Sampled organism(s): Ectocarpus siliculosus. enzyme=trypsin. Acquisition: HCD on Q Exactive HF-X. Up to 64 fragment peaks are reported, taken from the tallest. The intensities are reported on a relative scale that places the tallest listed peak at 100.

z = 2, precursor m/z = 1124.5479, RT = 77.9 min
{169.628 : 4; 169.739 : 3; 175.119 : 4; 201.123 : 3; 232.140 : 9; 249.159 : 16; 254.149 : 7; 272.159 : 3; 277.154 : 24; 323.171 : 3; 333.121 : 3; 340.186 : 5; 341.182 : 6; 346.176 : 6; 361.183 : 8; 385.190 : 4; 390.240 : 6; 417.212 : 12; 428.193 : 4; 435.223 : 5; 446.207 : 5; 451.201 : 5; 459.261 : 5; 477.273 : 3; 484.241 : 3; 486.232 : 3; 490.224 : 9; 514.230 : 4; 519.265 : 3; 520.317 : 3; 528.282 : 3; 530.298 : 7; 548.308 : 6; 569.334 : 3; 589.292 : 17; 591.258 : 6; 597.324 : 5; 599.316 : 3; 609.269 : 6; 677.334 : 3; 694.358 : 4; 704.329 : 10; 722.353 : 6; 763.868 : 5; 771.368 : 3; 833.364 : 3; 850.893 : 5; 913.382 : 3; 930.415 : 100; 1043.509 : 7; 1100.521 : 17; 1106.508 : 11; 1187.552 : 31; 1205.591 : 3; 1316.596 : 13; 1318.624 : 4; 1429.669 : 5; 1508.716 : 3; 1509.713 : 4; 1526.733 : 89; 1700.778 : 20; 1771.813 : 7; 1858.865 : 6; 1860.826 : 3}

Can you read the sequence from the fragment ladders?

The precursor m/z of 1124.5479 at charge 2+ translates to a neutral mass of 2247.081 Da.

From the C-terminus, the y series, with water plus one proton (19.018) as its origin:
y1 175.119: +156.101 = R
y2 232.140: +57.021 = G
y3 361.183: +129.043 = E
y4 490.224: +129.041 = E
y5 589.292: +99.068 = V
y7 833.364: +244.072 = a gap that may be D + E, or M(+15.99) + P (this step gives no order)
y8 930.415: +97.051 = P
y9 1043.509: +113.094 = L/I
y10 1100.521: +57.012 = G
y11 1187.552: +87.031 = S
y12 1316.596: +129.044 = E
y13 1429.669: +113.073 = L/I
y14 1526.733: +97.064 = P
y ion 1700.778: +174.045 = perhaps S + S
y ion 1771.813: +71.035 = A
What remains between the final y ion and the whole peptide (MH+)? 476.28 = a stretch that the mass alone does not identify

b ladder (N-terminus first), start = proton (1.007):
b2 277.154: +276.147 = a gap that may be L/I + Y (this step gives no order)
b3 390.240: +113.086 = L/I
b4 477.273: +87.033 = S
b5 548.308: +71.035 = A
b ion 722.353: +174.045 = perhaps S + S
b ion 1205.591: +483.238 = a stretch that the mass alone does not identify

Sequence with mass gaps: [276.147]LSA[174.045]PLESGLP[244.072]VEEGR. Read L as L or I.

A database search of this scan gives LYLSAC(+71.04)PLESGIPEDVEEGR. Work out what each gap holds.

276.147 Da is LY, whose residues add up to 276.147.
174.045 Da is C(+71.04), whose residues add up to 174.046.
244.072 Da is ED, whose residues add up to 244.070.
Total: 2247.073 Da calculated, 2247.081 Da from the precursor.

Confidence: fairly confident
Peak identities:
930.415 y8
1526.733 y14
1187.552 y11
277.154 b2
1700.778 y15
589.292 y5
1100.521 y10
249.159 a2
1316.596 y12
232.140 y2
490.224 y4
361.183 y3
254.149 int(LSA-H2O)
1043.509 y9
1771.813 y16
530.298 b5-H2O
548.308 b5
390.240 b3
722.353 b6
340.186 int(PLE)
1429.669 y13
597.324 int(PLESGI)
850.893 y15 2+
459.261 b4-H2O
763.868 y14 2+
446.207 int(LSAC(+71.04))
435.223 int(YLSA)
385.190 int(C(+71.04)PL)
694.358 a6
175.119 y1
514.230 int(C(+71.04)PLE)
1509.713 y14-NH3
333.121 int(SAC(+71.04))
484.241 int(PLESG)
272.159 int(LSA)
1508.716 y14-H2O
1205.591 b11
201.123 int(LS)
913.382 y8-NH3
833.364 y7
477.273 b4